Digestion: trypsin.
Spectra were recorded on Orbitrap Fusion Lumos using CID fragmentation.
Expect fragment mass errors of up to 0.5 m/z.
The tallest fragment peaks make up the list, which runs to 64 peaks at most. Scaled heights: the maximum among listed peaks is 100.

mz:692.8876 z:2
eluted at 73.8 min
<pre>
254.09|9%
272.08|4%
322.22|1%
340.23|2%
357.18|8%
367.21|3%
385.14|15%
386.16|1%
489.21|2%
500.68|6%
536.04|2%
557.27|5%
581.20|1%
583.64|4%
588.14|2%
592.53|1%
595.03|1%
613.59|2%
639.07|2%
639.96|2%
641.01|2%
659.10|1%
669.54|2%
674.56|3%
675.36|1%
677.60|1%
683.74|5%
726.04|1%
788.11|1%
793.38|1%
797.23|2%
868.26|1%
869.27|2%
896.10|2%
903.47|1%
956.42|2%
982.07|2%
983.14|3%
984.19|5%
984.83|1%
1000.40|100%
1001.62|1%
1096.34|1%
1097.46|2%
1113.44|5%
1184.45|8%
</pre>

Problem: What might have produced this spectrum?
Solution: GTLLPDEAVSLAAK
Reliability: 0.99
Alternatives: none in contention

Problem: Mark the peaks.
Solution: y10 (1000.40); b4 (385.14); b3-H2O (254.09); a4 (357.18); y10^2 (500.68); y11 (1113.44); precursor-H2O^2 (683.74); y11^2 (557.27); b4-H2O (367.21); y5 (489.21); y12^2 (613.59); b8 (797.23); b4 13C (386.16)

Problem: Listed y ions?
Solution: y5, y10, y11 and y12.

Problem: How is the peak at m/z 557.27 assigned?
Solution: m/z 557.27: y11^2, the last 11 residues (LPDEAVSLAAK), charge 2+.

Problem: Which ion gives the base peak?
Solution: The peak at m/z 1000.40 is y10: the last 10 residues (PDEAVSLAAK), charge 1+.